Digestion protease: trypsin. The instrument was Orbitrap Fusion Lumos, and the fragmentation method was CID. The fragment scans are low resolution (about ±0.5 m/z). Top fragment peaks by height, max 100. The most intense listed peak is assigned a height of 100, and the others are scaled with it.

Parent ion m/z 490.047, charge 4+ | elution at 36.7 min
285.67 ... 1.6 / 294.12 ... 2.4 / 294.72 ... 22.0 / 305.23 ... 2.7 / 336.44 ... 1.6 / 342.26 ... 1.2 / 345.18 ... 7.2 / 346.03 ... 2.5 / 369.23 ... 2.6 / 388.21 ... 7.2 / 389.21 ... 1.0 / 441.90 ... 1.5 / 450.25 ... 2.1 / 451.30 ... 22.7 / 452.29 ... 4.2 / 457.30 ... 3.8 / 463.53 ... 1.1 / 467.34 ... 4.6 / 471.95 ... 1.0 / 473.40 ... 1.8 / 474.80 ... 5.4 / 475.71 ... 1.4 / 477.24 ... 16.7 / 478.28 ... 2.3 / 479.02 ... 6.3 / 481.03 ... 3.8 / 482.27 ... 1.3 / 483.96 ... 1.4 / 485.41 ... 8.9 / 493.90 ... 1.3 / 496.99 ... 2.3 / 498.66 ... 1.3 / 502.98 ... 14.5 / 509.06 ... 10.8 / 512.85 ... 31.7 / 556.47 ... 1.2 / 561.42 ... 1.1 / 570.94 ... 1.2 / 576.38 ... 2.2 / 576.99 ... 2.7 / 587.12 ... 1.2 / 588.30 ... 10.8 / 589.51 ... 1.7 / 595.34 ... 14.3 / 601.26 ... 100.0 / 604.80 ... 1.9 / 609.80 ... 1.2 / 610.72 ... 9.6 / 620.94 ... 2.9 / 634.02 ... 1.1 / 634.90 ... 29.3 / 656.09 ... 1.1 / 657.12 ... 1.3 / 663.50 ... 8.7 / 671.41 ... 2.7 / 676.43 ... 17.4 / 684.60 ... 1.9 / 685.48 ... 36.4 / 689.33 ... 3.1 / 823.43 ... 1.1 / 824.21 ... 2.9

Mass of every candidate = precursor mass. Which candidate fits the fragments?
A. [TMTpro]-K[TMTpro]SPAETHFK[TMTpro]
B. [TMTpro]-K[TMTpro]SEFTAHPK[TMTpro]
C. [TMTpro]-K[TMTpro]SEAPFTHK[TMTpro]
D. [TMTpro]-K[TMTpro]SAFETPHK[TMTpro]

Answer: C
Matched b and y ions by option: 8 for A, 8 for B, 15 for C and 8 for D.

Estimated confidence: secure
Fragment matches:
  685.48 b7^2
  512.85 b4^2
  634.90 b6^2
  451.30 y1
  294.72 y2^2
  676.43 b7-H2O^2
  477.24 b3^2
  502.98 y6^2 or b8^3
  588.30 y2
  610.72 y8^2
  345.18 y3^2
  467.34 y5^2
  452.29 y1 13C
  689.33 y3
  671.41 y3-H2O
  369.23 b1^2